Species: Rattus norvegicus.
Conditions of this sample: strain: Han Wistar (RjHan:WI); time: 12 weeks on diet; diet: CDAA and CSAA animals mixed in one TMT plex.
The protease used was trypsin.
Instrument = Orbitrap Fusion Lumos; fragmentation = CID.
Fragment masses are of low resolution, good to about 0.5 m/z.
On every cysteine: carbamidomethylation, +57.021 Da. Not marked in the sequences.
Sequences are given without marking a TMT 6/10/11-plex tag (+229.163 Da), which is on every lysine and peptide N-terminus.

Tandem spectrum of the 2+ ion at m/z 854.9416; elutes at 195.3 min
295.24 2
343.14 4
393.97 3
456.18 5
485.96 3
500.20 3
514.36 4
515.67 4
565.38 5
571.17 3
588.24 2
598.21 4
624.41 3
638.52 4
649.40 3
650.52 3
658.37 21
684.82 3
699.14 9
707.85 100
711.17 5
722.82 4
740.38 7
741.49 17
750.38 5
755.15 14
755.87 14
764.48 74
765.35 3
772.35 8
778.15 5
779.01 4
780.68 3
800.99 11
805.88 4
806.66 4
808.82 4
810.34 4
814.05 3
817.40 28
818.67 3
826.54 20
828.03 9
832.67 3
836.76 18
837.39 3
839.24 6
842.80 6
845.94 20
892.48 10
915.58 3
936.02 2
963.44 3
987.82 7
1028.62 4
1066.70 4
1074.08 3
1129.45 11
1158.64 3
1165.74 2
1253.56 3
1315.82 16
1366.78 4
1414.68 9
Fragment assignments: b5 = 817.40; precursor-H2O^2+ = 845.94; b10 = 1315.82; b8 = 1129.45; y8 = 892.48; b11 = 1414.68; b2 = 456.18; b3-H2O = 598.21; b1 = 343.14; y12 = 1366.78; b7 = 1028.62; a9 = 1158.64; y11 = 1253.56; a3 = 588.24; y2 = 295.24
Candidate peptides:
#1 ILCSNPNTGEVLY [0.99]
Modifications: only the fixed ones
Calculated monoisotopic mass: 1707.8705 Da
Mass error: -1.1 ppm
Explained intensity: 22%
Source protein: Protein transport protein Sec31A (Sec31a, Q9Z2Q1)
Location: 285-297
Neutral mass: 1707.869 Da
Stretches of unproven order: C3-N5, P6-N7, G9-E10, L12-Y13